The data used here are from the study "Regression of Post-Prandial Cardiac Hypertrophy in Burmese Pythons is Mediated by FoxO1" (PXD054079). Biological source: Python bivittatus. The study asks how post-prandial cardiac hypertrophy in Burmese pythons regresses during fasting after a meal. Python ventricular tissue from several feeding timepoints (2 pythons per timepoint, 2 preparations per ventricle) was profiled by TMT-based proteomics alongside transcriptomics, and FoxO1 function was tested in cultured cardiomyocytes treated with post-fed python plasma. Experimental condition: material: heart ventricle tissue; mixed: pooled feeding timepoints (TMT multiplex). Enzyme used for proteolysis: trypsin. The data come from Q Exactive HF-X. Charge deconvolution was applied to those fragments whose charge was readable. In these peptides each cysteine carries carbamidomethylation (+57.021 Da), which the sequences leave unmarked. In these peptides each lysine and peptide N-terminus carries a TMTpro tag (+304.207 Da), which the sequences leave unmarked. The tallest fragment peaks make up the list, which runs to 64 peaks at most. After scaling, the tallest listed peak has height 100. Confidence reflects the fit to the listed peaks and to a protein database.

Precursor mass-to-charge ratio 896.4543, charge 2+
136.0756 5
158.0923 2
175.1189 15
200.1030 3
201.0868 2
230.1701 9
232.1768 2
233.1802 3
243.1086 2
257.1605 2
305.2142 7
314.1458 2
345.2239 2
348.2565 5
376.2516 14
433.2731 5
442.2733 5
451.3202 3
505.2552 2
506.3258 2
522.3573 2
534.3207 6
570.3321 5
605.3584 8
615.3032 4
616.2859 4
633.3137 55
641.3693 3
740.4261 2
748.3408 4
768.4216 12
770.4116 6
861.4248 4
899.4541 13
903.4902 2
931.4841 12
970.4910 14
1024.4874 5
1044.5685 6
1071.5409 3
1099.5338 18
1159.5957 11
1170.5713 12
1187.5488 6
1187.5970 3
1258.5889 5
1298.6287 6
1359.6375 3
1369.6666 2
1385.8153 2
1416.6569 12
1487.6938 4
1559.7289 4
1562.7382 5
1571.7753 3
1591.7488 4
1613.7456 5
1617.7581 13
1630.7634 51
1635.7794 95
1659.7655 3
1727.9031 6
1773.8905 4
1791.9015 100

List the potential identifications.
* AGTAYYIDQCAVR - high

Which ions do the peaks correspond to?
precursor 1791.9015; y5 633.3137; y1 175.1189; b1 376.2516; b6 931.4841; b5 768.4216; y12 1416.6569; b8 1159.5957; b4 605.3584; cleaved tag 305.2142; b3 534.3207; b7 1044.5685; y9 1187.5488; y8 1024.4874; a1 348.2565; immonium Y 136.0756; y10 1258.5889; b2 433.2731; y6 748.3408; y5-NH3 616.2859; y7 861.4248; y11 1359.6375; y4 505.2552; y3 345.2239; a5 740.4261; y2-NH3 257.1605; a3 506.3258; a6 903.4902; y1-NH3 158.0923

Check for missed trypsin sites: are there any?
No site was missed.

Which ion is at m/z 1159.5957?
The ion observed at m/z 1159.5957 is b8. It represents the first 8 residues (AGTAYYID), charge 1+.

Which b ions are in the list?
b1, b2, b3, b4, b5, b6, b7 and b8.

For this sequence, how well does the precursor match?
Calc. m/z 896.4546, error -0.3 ppm.